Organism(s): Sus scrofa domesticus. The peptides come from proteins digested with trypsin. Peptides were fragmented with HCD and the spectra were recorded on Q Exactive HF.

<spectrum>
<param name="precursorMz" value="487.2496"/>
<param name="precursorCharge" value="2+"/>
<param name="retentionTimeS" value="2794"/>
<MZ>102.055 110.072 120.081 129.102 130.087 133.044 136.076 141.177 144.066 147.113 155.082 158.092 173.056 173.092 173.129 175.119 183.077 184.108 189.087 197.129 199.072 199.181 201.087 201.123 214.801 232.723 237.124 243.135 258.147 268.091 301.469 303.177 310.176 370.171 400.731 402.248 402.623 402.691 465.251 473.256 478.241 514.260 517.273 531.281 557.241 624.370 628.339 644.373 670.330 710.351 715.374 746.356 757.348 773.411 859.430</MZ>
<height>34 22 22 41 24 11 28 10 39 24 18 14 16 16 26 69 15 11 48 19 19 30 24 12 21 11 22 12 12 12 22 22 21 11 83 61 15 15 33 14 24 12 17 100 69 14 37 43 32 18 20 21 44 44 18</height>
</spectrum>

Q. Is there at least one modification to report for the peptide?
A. No modifications to list.

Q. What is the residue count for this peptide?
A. Residues: 8.

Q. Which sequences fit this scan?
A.
#1 EAELEVQR: high

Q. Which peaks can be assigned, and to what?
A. y_1 (175.12), y_2 (303.18), y_3 (402.25), y_5 (644.37), y_6 (773.41), b_2 (201.09), y_1-NH3 (158.09), y_4-NH3 (514.26), b_2-H2O (183.08), a_1 (102.06), a_2 (173.09), precursor-H2O^2+ (478.24)

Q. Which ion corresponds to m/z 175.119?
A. Ion y_1 is the peak at m/z 175.119: the last residue (R), charge 1+.

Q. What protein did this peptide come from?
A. Periplakin (PPL, F1RK90), residues 1584 to 1591; number of other genes with the same peptide: 3.

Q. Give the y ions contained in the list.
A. y1, y2, y3, y5 and y6.